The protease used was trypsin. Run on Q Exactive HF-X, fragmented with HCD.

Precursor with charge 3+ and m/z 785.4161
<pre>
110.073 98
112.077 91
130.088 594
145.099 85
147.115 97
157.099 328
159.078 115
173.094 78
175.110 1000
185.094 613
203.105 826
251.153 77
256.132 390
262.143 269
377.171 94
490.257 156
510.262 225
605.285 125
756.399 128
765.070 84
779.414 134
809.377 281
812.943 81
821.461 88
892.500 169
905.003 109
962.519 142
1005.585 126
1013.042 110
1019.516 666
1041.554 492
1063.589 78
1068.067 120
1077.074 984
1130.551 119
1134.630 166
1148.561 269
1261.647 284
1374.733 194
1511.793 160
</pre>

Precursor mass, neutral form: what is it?
M = (m/z − 1.00728) × 3 = 2353.226 Da.

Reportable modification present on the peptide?
No.

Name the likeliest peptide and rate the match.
{"TTAGTNAILHLIEPLGFDLDDK": "fairly confident"}

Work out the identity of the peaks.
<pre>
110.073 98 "immonium H"
112.077 91 "unknown"
130.088 594 "y1-NH3"
145.099 85 "TA-CO internal"
147.115 97 "y1"
157.099 328 "unknown"
159.078 115 "GT internal"
173.094 78 "TA internal"
175.110 1000 "a2"
185.094 613 "b2-H2O"
203.105 826 "b2"
251.153 77 "LH internal"
256.132 390 "b3-H2O"
262.143 269 "y2"
377.171 94 "y3"
490.257 156 "y4"
510.262 225 "y9^2"
605.285 125 "y5"
756.399 128 "y13^2"
765.070 84 "unknown"
779.414 134 "parent-H2O^3"
809.377 281 "y7"
812.943 81 "y14^2"
821.461 88 "unknown"
892.500 169 "unknown"
905.003 109 "y16^2"
962.519 142 "b10-H2O"
1005.585 126 "unknown"
1013.042 110 "unknown"
1019.516 666 "y9"
1041.554 492 "unknown"
1063.589 78 "unknown"
1068.067 120 "y20-NH3^2"
1077.074 984 "unknown"
1130.551 119 "y10-H2O"
1134.630 166 "unknown"
1148.561 269 "y10"
1261.647 284 "y11"
1374.733 194 "y12"
1511.793 160 "y13"
</pre>